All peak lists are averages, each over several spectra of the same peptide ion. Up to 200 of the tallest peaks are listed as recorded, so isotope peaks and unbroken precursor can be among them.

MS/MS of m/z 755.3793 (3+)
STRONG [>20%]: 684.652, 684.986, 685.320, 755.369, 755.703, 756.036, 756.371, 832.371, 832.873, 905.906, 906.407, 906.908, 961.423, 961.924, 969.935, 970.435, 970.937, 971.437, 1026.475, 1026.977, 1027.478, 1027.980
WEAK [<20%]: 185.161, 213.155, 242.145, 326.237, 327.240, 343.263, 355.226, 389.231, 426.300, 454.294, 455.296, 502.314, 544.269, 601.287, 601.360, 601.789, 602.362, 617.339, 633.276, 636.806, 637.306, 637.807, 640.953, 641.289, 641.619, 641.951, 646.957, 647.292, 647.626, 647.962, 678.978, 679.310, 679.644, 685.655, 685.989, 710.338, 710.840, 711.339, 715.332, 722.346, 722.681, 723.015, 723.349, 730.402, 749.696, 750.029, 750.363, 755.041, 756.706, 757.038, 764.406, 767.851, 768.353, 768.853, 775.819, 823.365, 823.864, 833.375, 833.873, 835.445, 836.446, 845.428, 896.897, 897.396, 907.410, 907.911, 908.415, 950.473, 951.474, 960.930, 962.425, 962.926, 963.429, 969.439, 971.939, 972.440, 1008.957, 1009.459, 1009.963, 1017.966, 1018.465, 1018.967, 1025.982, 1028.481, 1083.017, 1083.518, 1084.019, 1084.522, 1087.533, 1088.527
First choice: VLIQFEDFANHN[+0.9840]AFDLLEK
Reliability: firm
Alternatives: -
PTMs: deamidation on N12
Calculated mass: 2263.1161 Da
Explained intensity: 92%
Cleavages seen: 16 of 18
Source protein: NADP-dependent malic enzyme, chloroplastic (MOD1, P16243)
Residues: 322-340
Assignments: 755.703 prec^3 isotope, 1026.977 y17^2 isotope, 970.435 y16^2 isotope, 1026.475 y17^2, 906.407 y15^2 isotope, 905.906 y15^2, 969.935 y16^2, 755.369 prec^3, 756.036 prec^3 2nd isotope, 1027.478 y17^2 2nd isotope, 684.986 y17^3 isotope, 970.937 y16^2 2nd isotope, 906.908 y15^2 2nd isotope, 684.652 y17^3, 685.320 y17^3 2nd isotope, 832.371 y14^2, 756.371 prec^3 3rd isotope, 961.423 y16-17^2, 832.873 y14^2 isotope, 961.924 y16-17^2 isotope, 1027.980 y17^2 3rd isotope, 971.437 y16^2 3rd isotope, 907.410 y15^2 3rd isotope, 833.375 y14^2 2nd isotope, 962.425 y16-17^2 2nd isotope, 213.155 b2, 685.655 y17^3 3rd isotope, 1083.518 y18^2 isotope, 722.681 y18^3 isotope, 647.292 y16^3 isotope, 454.294 b4, 326.237 b3, 767.851 y13^2, 768.353 y13^2 isotope, 1083.017 y18^2, 646.957 y16^3, 960.930 y16-18^2, 722.346 y18^3, 601.360 b5, 710.840 y12^2 isotope, 710.338 y12^2, 950.473 y8, 1084.019 y18^2 2nd isotope, 723.015 y18^3 2nd isotope, 962.926 y16-17^2 3rd isotope, 750.029 prec-17^3 isotope, 835.445 y7, 242.145 internal IQ, 647.626 y16^3 2nd isotope, 502.314 y4, 749.696 prec-17^3, 636.806 y11^2, 833.873 y14^2 3rd isotope, 951.474 y8 isotope, 750.363 prec-17^3 2nd isotope, 355.226 internal LIQ, 723.349 y18^3 3rd isotope, 768.853 y13^2 2nd isotope, 1084.522 y18^2 3rd isotope, 617.339 y5, 455.296 b4 isotope, 601.287 y10^2, 764.406 y6, 845.428 b7, 897.396 y15-17^2, 1017.966 y17-17^2, 185.161 a2, 823.864 y14-17^2, 637.306 y11^2 isotope, 836.446 y7 isotope, 544.269 y9^2, 426.300 a4, 327.240 b3 isotope, 896.897 y15-18^2, 1018.465 y17-17^2 isotope, 647.962 y16^3 3rd isotope, 823.365 y14-18^2, 602.362 b5 isotope, 711.339 y12^2 2nd isotope, 601.789 y10^2 isotope, 730.402 b6, 1088.527 y9 isotope, 389.231 y3, 1087.533 y9, 715.332 b12^2, 1018.967 y17-17^2 2nd isotope, 637.807 y11^2 2nd isotope

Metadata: Biological source: Zea mays. Frag. method: CID.